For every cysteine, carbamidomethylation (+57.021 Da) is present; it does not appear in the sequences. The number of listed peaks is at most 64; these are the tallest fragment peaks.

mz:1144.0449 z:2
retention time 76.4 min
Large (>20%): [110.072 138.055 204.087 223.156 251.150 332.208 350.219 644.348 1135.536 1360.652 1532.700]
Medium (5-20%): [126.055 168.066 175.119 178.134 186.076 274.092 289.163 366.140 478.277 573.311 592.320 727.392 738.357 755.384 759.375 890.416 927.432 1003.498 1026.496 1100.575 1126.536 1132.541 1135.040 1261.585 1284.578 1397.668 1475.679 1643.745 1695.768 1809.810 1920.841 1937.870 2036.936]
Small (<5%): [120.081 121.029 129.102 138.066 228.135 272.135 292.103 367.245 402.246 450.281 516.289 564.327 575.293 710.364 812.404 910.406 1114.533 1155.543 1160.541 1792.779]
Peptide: HLVQNYGDVEELMDAGNINR (99%)
Mods: none | Calculated monoisotopic mass: 2286.0699 Da | Precursor error: +2.3 ppm | Residues whose order the peaks leave open: H1-L2
Fragment matches:
110.07 imm(H)
175.12 y1
223.16 a2
228.14 internal VQ
251.15 b2
272.14 y2-NH3
289.16 y2
332.21 b3-H2O
350.22 b3
402.25 y3
450.28 a4
478.28 b4
516.29 y4
564.33 a5
573.31 y5
575.29 b5-NH3
592.32 b5
644.35 y6
727.39 a6
755.38 b6
759.38 y7
812.40 b7
890.42 y8
910.41 b8-NH3
927.43 b8
1003.50 y9
1026.50 b9
1114.53 y10-H2O
1132.54 y10
1135.04 p-H2O²⁺
1135.54 p-NH3²⁺
1155.54 b10
1261.59 y11
1284.58 b11
1360.65 y12
1397.67 b12
1475.68 y13
1532.70 y14
1643.75 b14
1695.77 y15
1792.78 y16-NH3
1809.81 y16
1920.84 y17-NH3
1937.87 y17
2036.94 y18

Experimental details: The sample under study is from Homo sapiens. Recorded for this sample: material: bladder tissue; method: LC-MS/MS, Q Exactive HF. The peptides result from digestion with trypsin. The peptide ions were fragmented by HCD.